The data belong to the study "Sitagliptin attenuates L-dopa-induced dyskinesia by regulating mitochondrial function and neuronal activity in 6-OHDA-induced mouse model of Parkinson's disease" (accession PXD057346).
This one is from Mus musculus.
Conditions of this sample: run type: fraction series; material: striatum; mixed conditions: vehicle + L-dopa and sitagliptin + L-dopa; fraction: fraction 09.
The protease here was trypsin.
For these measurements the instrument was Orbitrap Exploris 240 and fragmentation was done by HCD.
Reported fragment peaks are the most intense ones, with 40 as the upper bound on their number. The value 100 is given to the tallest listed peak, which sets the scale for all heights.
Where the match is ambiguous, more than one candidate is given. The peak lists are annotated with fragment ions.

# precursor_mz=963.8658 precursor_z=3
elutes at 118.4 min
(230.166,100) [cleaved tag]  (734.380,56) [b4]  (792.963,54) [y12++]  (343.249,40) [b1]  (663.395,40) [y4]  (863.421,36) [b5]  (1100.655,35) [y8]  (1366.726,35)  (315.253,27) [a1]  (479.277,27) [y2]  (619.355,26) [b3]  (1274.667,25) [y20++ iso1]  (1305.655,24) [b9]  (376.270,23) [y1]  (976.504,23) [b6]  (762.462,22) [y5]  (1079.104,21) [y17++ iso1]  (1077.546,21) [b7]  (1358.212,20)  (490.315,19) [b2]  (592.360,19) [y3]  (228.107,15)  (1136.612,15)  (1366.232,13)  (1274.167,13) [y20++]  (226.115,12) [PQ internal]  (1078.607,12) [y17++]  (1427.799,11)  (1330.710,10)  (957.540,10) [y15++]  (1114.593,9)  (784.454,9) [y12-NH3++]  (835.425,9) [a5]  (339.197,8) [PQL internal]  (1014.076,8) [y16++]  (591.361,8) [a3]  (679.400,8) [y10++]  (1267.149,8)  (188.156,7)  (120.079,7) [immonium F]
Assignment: (+229.16)-LFEDELTLDNLTRPQLVALCK(+229.16)
Confidence in the match: 99%
Modified residues: a TMT 6/10/11-plex tag on the N-terminus and a TMT 6/10/11-plex tag on K21 | Backbone bonds with an ion: 15 of 20 | Protein's organism: Mus musculus | Measured neutral mass: 2888.576 Da